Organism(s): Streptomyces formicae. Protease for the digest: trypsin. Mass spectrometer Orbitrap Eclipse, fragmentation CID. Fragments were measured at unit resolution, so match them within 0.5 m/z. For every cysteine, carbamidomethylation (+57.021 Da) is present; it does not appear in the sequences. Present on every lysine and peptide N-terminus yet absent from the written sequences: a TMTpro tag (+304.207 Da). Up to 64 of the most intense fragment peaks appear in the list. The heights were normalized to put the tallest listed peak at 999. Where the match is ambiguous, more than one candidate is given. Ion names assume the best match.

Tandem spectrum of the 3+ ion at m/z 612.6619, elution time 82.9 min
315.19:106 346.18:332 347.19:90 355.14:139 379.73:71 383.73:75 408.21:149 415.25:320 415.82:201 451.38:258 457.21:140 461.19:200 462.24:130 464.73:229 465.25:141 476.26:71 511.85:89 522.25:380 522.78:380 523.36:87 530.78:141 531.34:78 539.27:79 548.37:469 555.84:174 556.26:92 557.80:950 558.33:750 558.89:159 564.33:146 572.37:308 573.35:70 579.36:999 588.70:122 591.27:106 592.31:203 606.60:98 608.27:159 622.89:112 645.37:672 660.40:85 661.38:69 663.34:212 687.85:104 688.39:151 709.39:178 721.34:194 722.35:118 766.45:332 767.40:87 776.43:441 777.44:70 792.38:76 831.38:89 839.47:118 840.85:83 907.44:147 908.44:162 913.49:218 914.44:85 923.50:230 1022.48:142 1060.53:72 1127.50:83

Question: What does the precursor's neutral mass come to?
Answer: It comes to 1834.964 Da, via (m/z − 1.00728) × 3.

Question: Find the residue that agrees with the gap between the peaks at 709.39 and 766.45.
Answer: The residue matching the gap of 57.06 is glycine (G), residue mass 57.02.

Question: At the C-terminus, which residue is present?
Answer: Arginine, i.e. R.

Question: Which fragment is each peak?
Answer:
mz,ion
572.37,y5+
709.39,y6+ +H
766.45,y7+ +G
383.73,y7++
913.49,y8+ +F
457.21,y8++
1060.53,y9+ +F
530.78,y9++
622.89,y11++ +AL
592.31,b3+ +DGD
663.34,b4+ +A
776.43,b5+ +L
923.50,b6+ +F
1127.50,b8+ +FG
831.38,b13++
645.37,b4-H2O+
564.33,a3+ or b8++
573.35,y5+ isotope
767.40,y7+ isotope
777.44,b5+ isotope
914.44,y8+ isotope

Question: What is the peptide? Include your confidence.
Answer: DGDALFFGHGLNIR (confident, 99%)

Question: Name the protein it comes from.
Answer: Ketol-acid reductoisomerase (NADP(+)) (ilvC, A0ABY3WLM2), residues 100 to 113.

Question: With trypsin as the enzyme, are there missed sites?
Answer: It has none.

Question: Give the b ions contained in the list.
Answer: b3, b4, b5, b6, b8 and b13.